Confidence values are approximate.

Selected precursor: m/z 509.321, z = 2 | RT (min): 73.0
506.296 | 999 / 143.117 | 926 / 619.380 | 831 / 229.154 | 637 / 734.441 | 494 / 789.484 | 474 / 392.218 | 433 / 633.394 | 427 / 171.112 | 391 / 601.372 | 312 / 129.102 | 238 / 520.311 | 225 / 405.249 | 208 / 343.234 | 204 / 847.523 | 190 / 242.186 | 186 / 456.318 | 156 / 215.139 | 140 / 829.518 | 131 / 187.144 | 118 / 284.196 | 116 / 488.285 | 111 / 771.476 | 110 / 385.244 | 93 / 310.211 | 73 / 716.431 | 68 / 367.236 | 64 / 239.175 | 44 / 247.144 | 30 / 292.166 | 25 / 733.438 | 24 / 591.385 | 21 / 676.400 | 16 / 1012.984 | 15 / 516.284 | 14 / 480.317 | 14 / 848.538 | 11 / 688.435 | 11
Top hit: GILTLKYPI
ID confidence: 99%
Mods: none; Chemical formula: C50H84N10O12; Intensity explained: 80%; Backbone bonds with an ion: 6 of 8; Measured neutral mass: 1016.627 Da; Specificity: one end was not made by the enzyme; Stretches of unproven order: G1-I2, P8-I9
Fragment ions:
143.117 a2
171.112 b2
187.144 LT-CO internal
215.139 LT internal
229.154 y2
242.186 LK internal
284.196 b3
292.166 KY internal
343.234 TLK internal
367.236 b4-H2O
385.244 b4
392.218 y3
405.249 LKY internal
456.318 LTLK internal
480.317 b5-H2O
506.296 TLKY internal
520.311 y4
633.394 y5
716.431 y6-H2O
734.441 y6
771.476 b7-H2O
789.484 b7
829.518 y7-H2O
847.523 y7

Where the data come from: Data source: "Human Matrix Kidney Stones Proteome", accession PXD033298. The material is from Homo sapiens. The sample: material: kidney matrix stone; clinical group: nephrolithiasis; extract: guanidine HCl/EDTA protein extract, tryptic digest. Enzyme used for proteolysis: trypsin. The mass spectrometer used for acquisition was Orbitrap Fusion.